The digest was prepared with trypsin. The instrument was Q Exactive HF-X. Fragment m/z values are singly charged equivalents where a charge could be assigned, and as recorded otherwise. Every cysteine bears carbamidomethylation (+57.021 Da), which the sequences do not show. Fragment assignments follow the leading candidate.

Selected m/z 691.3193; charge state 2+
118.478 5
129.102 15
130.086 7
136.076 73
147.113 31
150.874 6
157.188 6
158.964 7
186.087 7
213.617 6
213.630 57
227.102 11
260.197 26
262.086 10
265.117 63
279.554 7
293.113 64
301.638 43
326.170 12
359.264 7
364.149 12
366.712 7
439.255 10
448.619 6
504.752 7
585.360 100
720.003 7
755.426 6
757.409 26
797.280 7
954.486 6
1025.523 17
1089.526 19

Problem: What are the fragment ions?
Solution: y1 +K 147.113 | y2 +L 260.197 | y3 +V 359.264 | y5 +PE 585.360 | y7 +GD 757.409 | y10 +ANM[Oxidation] 1089.526 | b2 +YE 293.113 | b3 +A 364.149 | b7 797.280 | y1-H2O 129.102 | y1-NH3 130.086 | y9-CH4SO 954.486 | y10-CH4SO 1025.523 | a2 265.117 | int(AN) 186.087 | int(PE) 227.102 | int(NM[Oxidation]) 262.086 | int(PEV) 326.170 | int(PEVL) 439.255 | immonium Y 136.076

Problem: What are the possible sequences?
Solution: YEANM[Oxidation]GDPEVLK (0.99)

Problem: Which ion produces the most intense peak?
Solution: The identity of the m/z 585.360 peak is y5: the last 5 residues (PEVLK), charge 1+.